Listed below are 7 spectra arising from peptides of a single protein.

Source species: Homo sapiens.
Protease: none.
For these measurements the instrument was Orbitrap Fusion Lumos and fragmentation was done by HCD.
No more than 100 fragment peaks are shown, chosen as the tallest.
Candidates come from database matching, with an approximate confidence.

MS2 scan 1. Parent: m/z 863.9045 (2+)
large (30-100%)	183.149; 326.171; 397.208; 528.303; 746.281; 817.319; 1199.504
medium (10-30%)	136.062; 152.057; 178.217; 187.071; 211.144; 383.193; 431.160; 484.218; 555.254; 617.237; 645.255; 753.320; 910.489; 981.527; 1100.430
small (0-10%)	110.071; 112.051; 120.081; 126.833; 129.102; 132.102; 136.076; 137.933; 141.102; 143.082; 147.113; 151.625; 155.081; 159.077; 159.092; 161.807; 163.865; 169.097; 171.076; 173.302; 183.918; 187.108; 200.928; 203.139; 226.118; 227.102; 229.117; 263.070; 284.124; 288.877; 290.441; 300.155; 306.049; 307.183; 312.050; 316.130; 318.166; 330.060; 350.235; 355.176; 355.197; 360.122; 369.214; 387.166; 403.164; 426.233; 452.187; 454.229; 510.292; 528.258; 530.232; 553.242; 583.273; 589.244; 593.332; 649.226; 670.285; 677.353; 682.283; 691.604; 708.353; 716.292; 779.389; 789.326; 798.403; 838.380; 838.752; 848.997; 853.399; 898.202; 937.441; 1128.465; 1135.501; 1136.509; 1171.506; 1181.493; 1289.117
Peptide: M[+15.9949]DPAWEAPEGVPIDAI (0.99)
Peak annotations:
m/z 132.102: y1
m/z 203.139: y2
m/z 318.166: y3
m/z 528.303: y5
m/z 910.489: y9
m/z 981.527: y10
m/z 263.070: b2
m/z 360.122: b3
m/z 431.160: b4
m/z 617.237: b5
m/z 746.281: b6
m/z 817.319: b7
m/z 1100.430: b10
m/z 1199.504: b11
m/z 300.155: y3-H2O
m/z 510.292: y5-H2O
m/z 553.242: b5-CH4SO
m/z 682.283: b6-CH4SO
m/z 753.320: b7-CH4SO
m/z 1135.501: b11-CH4SO
m/z 1181.493: b11-H2O
m/z 403.164: a4
m/z 589.244: a5
m/z 789.326: a7
m/z 1171.506: a11
m/z 284.124: DPA internal
m/z 326.171: PID internal
m/z 355.176: PAW internal
m/z 383.193: PEGV internal
m/z 387.166: AWE internal
m/z 397.208: PIDA internal
m/z 484.218: PAWE internal
m/z 555.254: PAWEA internal
m/z 593.332: PEGVPI internal
m/z 159.092: imm(W)
m/z 1136.509: b11-CH4SO isotope

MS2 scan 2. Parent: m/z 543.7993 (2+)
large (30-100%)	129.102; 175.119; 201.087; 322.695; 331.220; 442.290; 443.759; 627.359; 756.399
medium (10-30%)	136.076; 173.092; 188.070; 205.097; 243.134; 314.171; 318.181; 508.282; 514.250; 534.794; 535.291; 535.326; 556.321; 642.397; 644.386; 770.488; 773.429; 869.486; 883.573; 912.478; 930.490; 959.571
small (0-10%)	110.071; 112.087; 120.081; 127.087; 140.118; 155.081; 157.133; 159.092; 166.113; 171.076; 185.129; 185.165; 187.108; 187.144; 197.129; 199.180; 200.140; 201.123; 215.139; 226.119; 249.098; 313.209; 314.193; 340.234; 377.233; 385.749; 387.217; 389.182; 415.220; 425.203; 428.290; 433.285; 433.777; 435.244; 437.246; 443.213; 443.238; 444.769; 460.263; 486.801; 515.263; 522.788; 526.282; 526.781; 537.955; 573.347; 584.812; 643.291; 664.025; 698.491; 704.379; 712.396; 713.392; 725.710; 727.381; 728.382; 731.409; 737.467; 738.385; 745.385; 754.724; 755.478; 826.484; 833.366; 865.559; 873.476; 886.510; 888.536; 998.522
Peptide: AELEALERR (0.99)
Peak annotations:
m/z 175.119: y1
m/z 331.220: y2
m/z 460.263: y3
m/z 573.347: y4
m/z 644.386: y5
m/z 322.695: y5(2+)
m/z 773.429: y6
m/z 387.217: y6(2+)
m/z 886.510: y7
m/z 443.759: y7(2+)
m/z 508.282: y8(2+)
m/z 201.087: b2
m/z 314.171: b3
m/z 443.213: b4
m/z 514.250: b5
m/z 912.478: b8
m/z 313.209: y2-H2O
m/z 314.193: y2-NH3
m/z 443.238: y3-NH3
m/z 556.321: y4-NH3
m/z 627.359: y5-NH3
m/z 756.399: y6-NH3
m/z 869.486: y7-NH3
m/z 435.244: y7-NH3(2+)
m/z 998.522: y8-NH3
m/z 425.203: b4-H2O
m/z 173.092: a2
m/z 415.220: a4
m/z 534.794: precursor-H2O(2+)
m/z 535.291: precursor-NH3(2+)
m/z 157.133: AL-CO internal
m/z 185.129: AL internal
m/z 215.139: EL-CO internal
m/z 243.134: EL internal
m/z 112.087: imm(R-NH3)
Probable second peptide in the scan: KAKTNVKLW, 2+, precursor 544.34. Ions: b2 200.140, y1 205.097, y2 318.181, b6 642.397, b7 770.488, b8 883.573, y7 888.536, y8 959.571

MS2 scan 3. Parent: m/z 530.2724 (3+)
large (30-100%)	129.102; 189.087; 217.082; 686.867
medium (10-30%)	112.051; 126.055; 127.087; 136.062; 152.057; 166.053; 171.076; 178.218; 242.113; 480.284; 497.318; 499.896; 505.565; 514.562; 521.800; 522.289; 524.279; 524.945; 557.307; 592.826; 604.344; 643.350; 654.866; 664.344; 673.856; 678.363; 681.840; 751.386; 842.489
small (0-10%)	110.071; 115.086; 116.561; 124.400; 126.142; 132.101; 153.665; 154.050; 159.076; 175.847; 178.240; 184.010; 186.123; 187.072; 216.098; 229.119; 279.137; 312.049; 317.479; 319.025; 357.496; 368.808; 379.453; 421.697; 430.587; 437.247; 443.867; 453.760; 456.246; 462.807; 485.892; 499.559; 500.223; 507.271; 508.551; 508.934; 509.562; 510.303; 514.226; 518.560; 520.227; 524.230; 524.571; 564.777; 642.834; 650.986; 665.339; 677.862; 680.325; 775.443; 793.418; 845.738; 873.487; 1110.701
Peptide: SESTAAAEHKGKIIM[+15.9949] (0.99)
Peak annotations:
m/z 166.053: y1
m/z 279.137: y2
m/z 842.489: y7
m/z 557.307: y10(2+)
m/z 592.826: y11(2+)
m/z 643.350: y12(2+)
m/z 686.867: y13(2+)
m/z 751.386: y14(2+)
m/z 217.082: b2
m/z 654.866: y13-CH4SO(2+)
m/z 677.862: y13-H2O(2+)
m/z 189.087: a2
m/z 110.071: imm(H)
m/z 678.363: y13-H2O(2+) isotope

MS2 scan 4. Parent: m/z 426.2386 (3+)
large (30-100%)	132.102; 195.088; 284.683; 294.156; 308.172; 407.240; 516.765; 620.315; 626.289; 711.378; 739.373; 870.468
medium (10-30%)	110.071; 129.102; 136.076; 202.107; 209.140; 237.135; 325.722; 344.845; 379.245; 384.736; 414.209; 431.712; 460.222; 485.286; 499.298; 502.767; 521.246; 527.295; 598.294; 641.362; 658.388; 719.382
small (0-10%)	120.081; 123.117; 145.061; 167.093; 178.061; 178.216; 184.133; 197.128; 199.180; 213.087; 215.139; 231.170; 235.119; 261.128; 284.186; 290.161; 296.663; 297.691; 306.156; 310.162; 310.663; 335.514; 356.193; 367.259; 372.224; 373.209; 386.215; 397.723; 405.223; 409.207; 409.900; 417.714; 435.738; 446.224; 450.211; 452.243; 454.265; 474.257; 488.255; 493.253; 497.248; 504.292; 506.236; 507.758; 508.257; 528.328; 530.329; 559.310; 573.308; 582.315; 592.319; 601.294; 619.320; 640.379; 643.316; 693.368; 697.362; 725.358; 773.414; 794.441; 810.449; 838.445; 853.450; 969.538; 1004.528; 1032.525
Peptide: IGHVPDQREII (0.99)
Peak annotations:
m/z 132.102: y1
m/z 530.329: y4
m/z 658.388: y5
m/z 773.414: y6
m/z 870.468: y7
m/z 435.738: y7(2+)
m/z 969.538: y8
m/z 582.315: y10(2+)
m/z 308.172: b3
m/z 407.240: b4
m/z 504.292: b5
m/z 619.320: b6
m/z 310.162: b6(2+)
m/z 452.243: b8(2+)
m/z 1032.525: b9
m/z 516.765: b9(2+)
m/z 573.308: b10(2+)
m/z 640.379: y5-H2O
m/z 641.362: y5-NH3
m/z 290.161: b3-H2O
m/z 507.758: b9-H2O(2+)
m/z 508.257: b9-NH3(2+)
m/z 379.245: a4
m/z 1004.528: a9
m/z 294.156: GHV internal
m/z 414.209: QRE internal
m/z 497.248: PDQR internal
m/z 527.295: QREI internal
m/z 626.289: PDQRE internal
m/z 739.373: PDQREI internal
m/z 110.071: imm(H)

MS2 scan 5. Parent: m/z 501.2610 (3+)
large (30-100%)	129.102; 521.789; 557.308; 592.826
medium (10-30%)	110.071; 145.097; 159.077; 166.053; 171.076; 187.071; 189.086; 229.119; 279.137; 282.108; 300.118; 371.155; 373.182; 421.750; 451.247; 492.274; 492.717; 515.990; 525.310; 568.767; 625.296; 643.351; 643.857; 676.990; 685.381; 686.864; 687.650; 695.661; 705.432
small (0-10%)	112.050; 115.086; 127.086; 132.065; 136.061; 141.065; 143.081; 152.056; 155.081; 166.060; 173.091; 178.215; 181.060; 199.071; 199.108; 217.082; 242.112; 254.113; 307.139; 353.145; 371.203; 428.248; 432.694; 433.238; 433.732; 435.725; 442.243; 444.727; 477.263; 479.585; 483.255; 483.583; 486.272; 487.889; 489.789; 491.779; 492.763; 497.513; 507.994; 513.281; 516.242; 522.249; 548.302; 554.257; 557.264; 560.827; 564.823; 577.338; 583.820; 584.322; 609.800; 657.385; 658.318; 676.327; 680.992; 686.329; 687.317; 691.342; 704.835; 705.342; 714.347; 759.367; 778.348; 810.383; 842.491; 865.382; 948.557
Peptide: ESTAAAEHKGKIIM[+15.9949] (0.99)
Peak annotations:
m/z 166.053: y1
m/z 279.137: y2
m/z 577.338: y5
m/z 705.432: y6
m/z 842.491: y7
m/z 421.750: y7(2+)
m/z 486.272: y8(2+)
m/z 521.789: y9(2+)
m/z 557.308: y10(2+)
m/z 592.826: y11(2+)
m/z 643.351: y12(2+)
m/z 686.864: y13(2+)
m/z 217.082: b2
m/z 477.263: y8-H2O(2+)
m/z 489.789: y9-CH4SO(2+)
m/z 513.281: y9-NH3(2+)
m/z 525.310: y10-CH4SO(2+)
m/z 548.302: y10-H2O(2+)
m/z 560.827: y11-CH4SO(2+)
m/z 583.820: y11-H2O(2+)
m/z 199.071: b2-H2O
m/z 300.118: b3-H2O
m/z 371.155: b4-H2O
m/z 189.086: a2
m/z 115.086: AA-CO internal
m/z 143.081: AA internal
m/z 145.097: TA-CO internal
m/z 155.081: TA-H2O internal
m/z 173.091: TA internal
m/z 110.071: imm(H)
m/z 584.322: y11-H2O(2+) isotope
m/z 643.857: y12(2+) isotope

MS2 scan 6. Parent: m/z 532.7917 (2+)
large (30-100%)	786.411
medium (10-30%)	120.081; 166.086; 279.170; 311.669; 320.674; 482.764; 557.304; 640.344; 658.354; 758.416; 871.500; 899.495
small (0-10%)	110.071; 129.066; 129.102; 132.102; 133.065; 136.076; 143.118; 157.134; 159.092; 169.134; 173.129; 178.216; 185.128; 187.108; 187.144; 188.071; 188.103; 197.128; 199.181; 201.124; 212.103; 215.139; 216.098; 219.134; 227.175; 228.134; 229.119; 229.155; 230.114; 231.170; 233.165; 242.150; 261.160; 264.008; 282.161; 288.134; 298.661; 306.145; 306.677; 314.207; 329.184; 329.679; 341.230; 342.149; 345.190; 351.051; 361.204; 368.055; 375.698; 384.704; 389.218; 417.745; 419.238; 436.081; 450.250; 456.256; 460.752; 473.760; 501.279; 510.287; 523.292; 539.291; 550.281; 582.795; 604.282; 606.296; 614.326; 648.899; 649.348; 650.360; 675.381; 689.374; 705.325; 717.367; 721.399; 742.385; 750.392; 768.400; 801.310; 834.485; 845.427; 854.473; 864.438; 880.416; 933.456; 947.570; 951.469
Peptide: RAIDTTQLF (0.99)
Peak annotations:
m/z 166.086: y1
m/z 279.170: y2
m/z 341.230: b3
m/z 456.256: b4
m/z 557.304: b5
m/z 658.354: b6
m/z 329.679: b6(2+)
m/z 786.411: b7
m/z 899.495: b8
m/z 450.250: b8(2+)
m/z 261.160: y2-H2O
m/z 389.218: y3-H2O
m/z 539.291: b5-H2O
m/z 640.344: b6-H2O
m/z 320.674: b6-H2O(2+)
m/z 768.400: b7-H2O
m/z 384.704: b7-H2O(2+)
m/z 758.416: a7
m/z 871.500: a8
m/z 157.134: AI-CO internal
m/z 185.128: AI internal
m/z 201.124: ID-CO internal
m/z 212.103: TQ-H2O internal
m/z 229.119: ID internal
m/z 230.114: TQ internal
m/z 242.150: QL internal
m/z 120.081: imm(F)

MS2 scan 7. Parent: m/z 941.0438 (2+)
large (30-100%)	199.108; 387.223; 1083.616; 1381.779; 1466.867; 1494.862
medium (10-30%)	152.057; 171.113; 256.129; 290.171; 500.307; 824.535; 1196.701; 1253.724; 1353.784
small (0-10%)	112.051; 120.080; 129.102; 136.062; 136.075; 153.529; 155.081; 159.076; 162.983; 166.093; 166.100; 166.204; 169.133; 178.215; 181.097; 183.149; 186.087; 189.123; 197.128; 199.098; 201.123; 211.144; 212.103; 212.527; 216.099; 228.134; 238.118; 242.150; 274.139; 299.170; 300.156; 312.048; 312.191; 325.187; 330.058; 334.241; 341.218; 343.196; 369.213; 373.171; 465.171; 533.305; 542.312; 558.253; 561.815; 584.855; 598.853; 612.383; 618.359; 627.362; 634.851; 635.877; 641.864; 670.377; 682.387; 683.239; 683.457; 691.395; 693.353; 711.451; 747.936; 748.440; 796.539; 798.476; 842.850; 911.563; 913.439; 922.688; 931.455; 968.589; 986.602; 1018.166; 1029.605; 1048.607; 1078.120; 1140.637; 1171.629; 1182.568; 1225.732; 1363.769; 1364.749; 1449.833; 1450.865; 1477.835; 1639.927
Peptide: IQTLRVLSGDLGQLPTGI (0.99)
Peak annotations:
m/z 189.123: y2
m/z 290.171: y3
m/z 387.223: y4
m/z 500.307: y5
m/z 798.476: y8
m/z 1639.927: y16
m/z 242.150: b2
m/z 343.196: b3
m/z 612.383: b5
m/z 711.451: b6
m/z 824.535: b7
m/z 911.563: b8
m/z 968.589: b9
m/z 1083.616: b10
m/z 542.312: b10(2+)
m/z 1196.701: b11
m/z 598.853: b11(2+)
m/z 1253.724: b12
m/z 627.362: b12(2+)
m/z 1381.779: b13
m/z 691.395: b13(2+)
m/z 1494.862: b14
m/z 747.936: b14(2+)
m/z 171.113: y2-H2O
m/z 369.213: y4-H2O
m/z 325.187: b3-H2O
m/z 533.305: b10-H2O(2+)
m/z 618.359: b12-H2O(2+)
m/z 1363.769: b13-H2O
m/z 1364.749: b13-NH3
m/z 682.387: b13-H2O(2+)
m/z 1477.835: b14-NH3
m/z 683.457: a6
m/z 796.539: a7
m/z 1225.732: a12
m/z 1353.784: a13
m/z 1466.867: a14
m/z 159.076: TG internal
m/z 181.097: PT-H2O internal
m/z 183.149: LP-CO internal
m/z 186.087: GQ internal
m/z 199.108: PT internal
m/z 201.123: LS internal
m/z 211.144: LP internal
m/z 238.118: PTG-H2O internal
m/z 256.129: PTG internal
m/z 299.170: LGQ internal
m/z 312.191: LPT internal
m/z 373.171: LSGD internal
m/z 748.440: b14(2+) isotope

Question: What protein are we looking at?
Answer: Phosphoenolpyruvate carboxykinase [GTP], mitochondrial (PCK2, Q16822).

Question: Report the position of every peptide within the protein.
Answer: IQTLRVLSGDLGQLPTGI (27-44), IGHVPDQREII (237-247), MDPAWEAPEGVPIDAI (434-449), SESTAAAEHKGKIIM (480-494), ESTAAAEHKGKIIM (481-494), RAIDTTQLF (588-596), AELEALERR (628-636).

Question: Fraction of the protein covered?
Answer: The peptides include 78 of the 640 residues of the protein (12%).